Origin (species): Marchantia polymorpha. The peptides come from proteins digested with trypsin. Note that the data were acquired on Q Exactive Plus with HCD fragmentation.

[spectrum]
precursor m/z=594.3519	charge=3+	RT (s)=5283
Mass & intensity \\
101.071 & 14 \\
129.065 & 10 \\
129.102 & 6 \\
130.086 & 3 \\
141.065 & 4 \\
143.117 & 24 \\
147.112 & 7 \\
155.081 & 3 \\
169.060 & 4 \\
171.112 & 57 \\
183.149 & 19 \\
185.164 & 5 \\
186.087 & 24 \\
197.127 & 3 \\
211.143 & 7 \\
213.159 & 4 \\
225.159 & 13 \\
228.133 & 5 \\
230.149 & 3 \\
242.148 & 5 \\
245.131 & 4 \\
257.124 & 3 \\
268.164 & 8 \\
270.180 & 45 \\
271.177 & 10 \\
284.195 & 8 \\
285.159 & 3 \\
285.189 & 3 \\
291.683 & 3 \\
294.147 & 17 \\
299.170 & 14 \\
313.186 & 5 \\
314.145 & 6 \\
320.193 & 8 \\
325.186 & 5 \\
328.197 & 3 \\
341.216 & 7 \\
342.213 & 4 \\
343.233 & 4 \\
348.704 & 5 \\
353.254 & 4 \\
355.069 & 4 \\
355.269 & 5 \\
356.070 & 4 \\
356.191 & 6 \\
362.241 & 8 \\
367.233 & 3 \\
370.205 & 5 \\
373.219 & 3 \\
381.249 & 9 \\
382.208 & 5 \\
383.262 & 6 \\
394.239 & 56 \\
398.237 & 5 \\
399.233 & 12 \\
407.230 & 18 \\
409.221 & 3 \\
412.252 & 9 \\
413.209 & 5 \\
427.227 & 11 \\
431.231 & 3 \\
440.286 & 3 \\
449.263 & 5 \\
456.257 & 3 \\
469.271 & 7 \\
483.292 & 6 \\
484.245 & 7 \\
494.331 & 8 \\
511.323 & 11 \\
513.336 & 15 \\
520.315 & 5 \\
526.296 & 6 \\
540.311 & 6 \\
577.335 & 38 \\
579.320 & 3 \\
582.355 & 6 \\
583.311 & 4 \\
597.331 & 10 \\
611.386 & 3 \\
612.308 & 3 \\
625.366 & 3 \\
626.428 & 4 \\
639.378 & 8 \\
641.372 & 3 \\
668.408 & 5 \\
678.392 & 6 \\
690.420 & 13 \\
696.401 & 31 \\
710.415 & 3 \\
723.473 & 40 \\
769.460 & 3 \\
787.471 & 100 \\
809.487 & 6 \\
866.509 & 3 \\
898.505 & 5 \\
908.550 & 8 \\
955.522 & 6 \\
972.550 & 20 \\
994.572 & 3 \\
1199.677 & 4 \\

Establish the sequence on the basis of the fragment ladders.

The precursor ion at m/z 594.3519 carries charge 3+, so its neutral mass is 1780.034 Da.

The y-ion series, read from the C-terminus, with a start of 19.018 (water plus a proton):
y1 147.112: +128.094 = K
y2 294.147: +147.035 = M(+15.99)
y3 407.230: +113.083 = L/I
y4 520.315: +113.085 = L/I
y5 577.335: +57.020 = G
y6 690.420: +113.085 = L/I
y7 787.471: +97.051 = P
y9 972.550: +185.079 = perhaps A + N, or G + Q (order unknown)
y? 1199.677: +227.127 = perhaps A + R, or L/I + N, or Q + V (order unknown)
The gap from the last y ion to the whole peptide (MH+) is 581.36, which corresponds to an open gap

From a start of one proton (1.007), the b ions read from the N-terminal end:
b2 171.112: +170.105 = perhaps A + V, or G + L/I (order unknown)
b3 270.180: +99.068 = V
b4 383.262: +113.082 = L/I
b5 440.286: +57.024 = G
b6 511.323: +71.037 = A
b7 582.355: +71.032 = A
b8 639.378: +57.023 = G
b9 696.401: +57.023 = G
b10 809.487: +113.086 = L/I
b11 866.509: +57.022 = G
b12 994.572: +128.063 = Q

These steps get as far as [170.105 Da]VLGAAGGLGQPLGLLM[Oxidation]K, leaving the gaps open. L = Leu or Ile.

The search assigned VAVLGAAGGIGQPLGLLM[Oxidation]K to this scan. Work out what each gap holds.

170.105: VA, 170.106 by calculation
The peptide's calculated mass is 1780.028 Da.

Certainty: 0.99
Fragment ions: {"imm(Q)": 101.071, "internal GA": 129.065, "y1-H2O": 129.102, "y1-NH3": 130.086, "a2": 143.117, "y1": 147.112, "b2": 171.112, "internal PL-CO": 183.149, "internal VL-CO": 185.164, "internal GQ": 186.087, "internal PL": 211.143, "internal VL": 213.159, "internal GGI": 228.133, "y2-CH4SO": 230.149, "internal LGA": 242.148, "internal GAAG": 257.124, "internal PLG": 268.164, "b3": 270.180, "internal AVL": 284.195, "y2": 294.147, "internal IGQ": 299.170, "internal LGAA": 313.186, "internal AVLG": 341.216, "y3-CH4SO": 343.233, "a4": 355.269, "internal GIGQ": 356.191, "y7-CH4SO++": 362.241, "internal PLGL": 381.249, "b4": 383.262, "y7++": 394.239, "y3": 407.230, "internal GLLM[Oxidation]": 431.231, "b5": 440.286, "internal PLGLL": 494.331, "b6": 511.323, "y5-CH4SO": 513.336, "y4": 520.315, "y5": 577.335, "b7": 582.355, "a8": 611.386, "b8": 639.378, "a9": 668.408, "b9-H2O": 678.392, "y6": 690.420, "b9": 696.401, "y7-CH4SO": 723.473, "y7": 787.471, "b10": 809.487, "b11": 866.509, "y8-NH3": 898.505, "y9-CH4SO": 908.550, "y9-NH3": 955.522, "y9": 972.550, "b12": 994.572, "y12": 1199.677}